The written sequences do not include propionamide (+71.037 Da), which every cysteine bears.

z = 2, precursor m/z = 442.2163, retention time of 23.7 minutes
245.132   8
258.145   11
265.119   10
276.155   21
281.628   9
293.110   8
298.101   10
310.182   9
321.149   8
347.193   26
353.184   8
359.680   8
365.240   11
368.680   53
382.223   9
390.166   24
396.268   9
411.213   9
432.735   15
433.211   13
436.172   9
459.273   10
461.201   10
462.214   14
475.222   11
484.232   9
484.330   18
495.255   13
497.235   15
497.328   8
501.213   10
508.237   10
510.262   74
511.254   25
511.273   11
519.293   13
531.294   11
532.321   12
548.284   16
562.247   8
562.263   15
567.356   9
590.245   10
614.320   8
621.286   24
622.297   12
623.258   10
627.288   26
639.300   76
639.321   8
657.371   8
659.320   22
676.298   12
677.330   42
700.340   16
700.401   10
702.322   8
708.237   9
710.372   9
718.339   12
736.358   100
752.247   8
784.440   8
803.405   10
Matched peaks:
276.155  y2
347.193  y3
510.262  y4
639.300  y5
736.358  y6
368.680  y6²⁺
245.132  b2
258.145  y2-H2O
621.286  y5-H2O
718.339  y6-H2O
359.680  y6-H2O²⁺
433.211  precursor-H2O²⁺
390.166  int(PEY)
461.201  int(PEYA)
590.245  int(PEYAE)
Likeliest peptide: FPEYAEK [99%]
Modifications: none
Calculated monoisotopic mass: 882.4123 Da
Precursor mass error: +6.5 ppm
Bond coverage: 5 of 6
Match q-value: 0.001
Source protein: Omega-amidase NIT2 (NIT2, Q9NQR4)
Position in protein: 54-60
Observed mass: 882.418 Da
Cleavage: one end was not made by the enzyme

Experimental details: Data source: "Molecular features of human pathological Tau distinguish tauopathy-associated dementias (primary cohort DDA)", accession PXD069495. The biological source of the sample is Homo sapiens. Conditions of this sample: material: cerebral cortex; clinical group: Alzheimer disease; extract: sarkosyl-insoluble fraction. Protease for the digest: trypsin. What were the spectra measured on? timsTOF Pro.